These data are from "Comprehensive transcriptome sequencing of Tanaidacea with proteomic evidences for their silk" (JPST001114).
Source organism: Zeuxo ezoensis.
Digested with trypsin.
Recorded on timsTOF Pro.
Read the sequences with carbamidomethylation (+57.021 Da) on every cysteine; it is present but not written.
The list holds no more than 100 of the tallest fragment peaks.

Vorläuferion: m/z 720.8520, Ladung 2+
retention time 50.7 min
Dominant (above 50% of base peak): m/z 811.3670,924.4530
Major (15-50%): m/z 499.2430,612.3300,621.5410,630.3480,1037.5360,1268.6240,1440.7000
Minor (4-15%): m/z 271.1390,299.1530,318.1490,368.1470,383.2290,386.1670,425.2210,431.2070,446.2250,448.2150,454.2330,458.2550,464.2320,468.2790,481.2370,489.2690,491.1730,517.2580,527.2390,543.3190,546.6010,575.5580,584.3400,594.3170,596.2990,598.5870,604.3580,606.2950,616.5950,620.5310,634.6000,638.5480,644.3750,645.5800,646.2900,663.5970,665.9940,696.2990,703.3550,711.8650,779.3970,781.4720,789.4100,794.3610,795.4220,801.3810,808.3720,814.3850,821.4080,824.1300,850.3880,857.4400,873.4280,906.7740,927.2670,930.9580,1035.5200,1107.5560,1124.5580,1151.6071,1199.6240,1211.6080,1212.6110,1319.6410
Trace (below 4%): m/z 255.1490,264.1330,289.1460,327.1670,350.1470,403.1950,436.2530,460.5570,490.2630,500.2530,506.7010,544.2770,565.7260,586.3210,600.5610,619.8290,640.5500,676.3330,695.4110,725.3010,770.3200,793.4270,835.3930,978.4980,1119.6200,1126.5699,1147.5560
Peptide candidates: {"ATGSSILPEHPGFQ": 0.99}
Calculated monoisotopic mass: 1439.7045 Da
Explained intensity: 47%
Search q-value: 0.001
Observed mass: 1439.689 Da
Stretches of unproven order: A1-T2, P8-H10, P11-G12, F13-Q14
Peak assignments:
- y4, 448.2150
- y7 +PEH, 811.3670
- y8 +L, 924.4530
- y9 +I, 1037.5360
- y10 +S, 1124.5580
- y11 +S, 1211.6080
- y11²⁺, 606.2950
- y12 +G, 1268.6240
- b6, 517.2580
- b7 +L, 630.3480
- b12, 1147.5560
- y6-H2O, 696.2990
- y7-NH3, 794.3610
- y10-NH3, 1107.5560
- y13-H2O²⁺, 676.3330
- b5-H2O, 386.1670
- b6-H2O, 499.2430
- b7-H2O, 612.3300
- prec-H2O²⁺, 711.8650
- prec, 1440.7000
- y11+i, 1212.6110